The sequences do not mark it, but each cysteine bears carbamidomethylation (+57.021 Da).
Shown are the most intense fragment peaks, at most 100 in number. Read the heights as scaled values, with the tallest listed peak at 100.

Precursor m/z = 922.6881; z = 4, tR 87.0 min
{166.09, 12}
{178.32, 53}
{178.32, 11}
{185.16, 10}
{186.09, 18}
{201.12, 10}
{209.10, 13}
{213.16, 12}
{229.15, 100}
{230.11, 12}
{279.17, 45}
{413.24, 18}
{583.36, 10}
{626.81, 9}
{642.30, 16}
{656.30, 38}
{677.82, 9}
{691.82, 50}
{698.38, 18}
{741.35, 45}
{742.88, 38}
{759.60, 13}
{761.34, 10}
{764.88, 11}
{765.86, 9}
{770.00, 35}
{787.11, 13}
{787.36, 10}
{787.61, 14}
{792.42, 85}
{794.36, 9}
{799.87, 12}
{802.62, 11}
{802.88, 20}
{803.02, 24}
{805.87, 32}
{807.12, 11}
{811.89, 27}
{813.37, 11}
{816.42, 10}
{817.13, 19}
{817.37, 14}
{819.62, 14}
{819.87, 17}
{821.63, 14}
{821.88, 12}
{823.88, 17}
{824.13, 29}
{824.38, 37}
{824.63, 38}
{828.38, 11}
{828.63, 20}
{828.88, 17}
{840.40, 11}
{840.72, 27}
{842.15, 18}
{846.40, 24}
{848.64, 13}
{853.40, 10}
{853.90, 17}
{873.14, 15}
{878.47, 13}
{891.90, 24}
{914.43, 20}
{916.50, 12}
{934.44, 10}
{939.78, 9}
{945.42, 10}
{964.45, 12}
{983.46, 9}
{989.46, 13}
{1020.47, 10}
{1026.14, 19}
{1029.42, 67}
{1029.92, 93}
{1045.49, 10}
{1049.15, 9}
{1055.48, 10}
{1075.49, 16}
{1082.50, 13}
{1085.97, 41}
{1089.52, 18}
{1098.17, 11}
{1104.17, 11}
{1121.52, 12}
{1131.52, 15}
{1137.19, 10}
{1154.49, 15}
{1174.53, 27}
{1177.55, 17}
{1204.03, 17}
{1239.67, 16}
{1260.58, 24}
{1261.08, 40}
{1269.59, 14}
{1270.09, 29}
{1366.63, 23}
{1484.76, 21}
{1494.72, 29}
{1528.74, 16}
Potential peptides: {"ANCSVRQ(deam)QTQHAVEGDCDIHVLKQDGQFSVLF": "60%", "ANCSVRQQ(deam)TQHAVEGDCDIHVLKQDGQFSVLF": "15%", "AN(deam)CSVRQQTQHAVEGDCDIHVLKQDGQFSVLF": "10%", "ANCSVRQQTQ(deam)HAVEGDCDIHVLKQDGQFSVLF": "5%"}
Observed mass: 3686.723 Da
Labelled peaks for the first candidate:
| m/z | ion |
|---|---|
| 1029.92 | b18(2+) M+1 |
| 1029.42 | b18(2+) |
| 691.82 | b12(2+) |
| 279.17 | y2 |
| 741.35 | b13(2+) |
| 1085.97 | b19(2+) |
| 1261.08 | b22(2+) M+1 |
| 656.30 | b11(2+) |
| 770.00 | b20(3+) |
| 805.87 | b14(2+) |
| 1174.53 | b10 |
| 840.72 | b22(3+) |
| 891.90 | b16(2+) |
| 803.02 | b21(3+) |
| 1260.58 | b22(2+) |
| 1026.14 | b27(3+) |
| 186.09 | b2 |
| 1204.03 | b21(2+) |
| 1154.49 | b20(2+) |
| 166.09 | y1 |
| 964.45 | b25(3+) |
| 1104.17 | b29(3+) |
| 1137.19 | b30(3+) |
| 945.42 | b8 |
| 983.46 | b26(3+) |

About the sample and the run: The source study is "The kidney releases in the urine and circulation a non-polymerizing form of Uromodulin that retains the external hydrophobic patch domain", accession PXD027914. The sample was sourced from Homo sapiens. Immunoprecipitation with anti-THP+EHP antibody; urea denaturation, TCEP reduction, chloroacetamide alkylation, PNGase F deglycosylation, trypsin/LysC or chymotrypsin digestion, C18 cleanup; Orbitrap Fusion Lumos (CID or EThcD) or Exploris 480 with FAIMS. The proteins underwent chymotrypsin digestion. For these spectra the fragmentation method was HCD.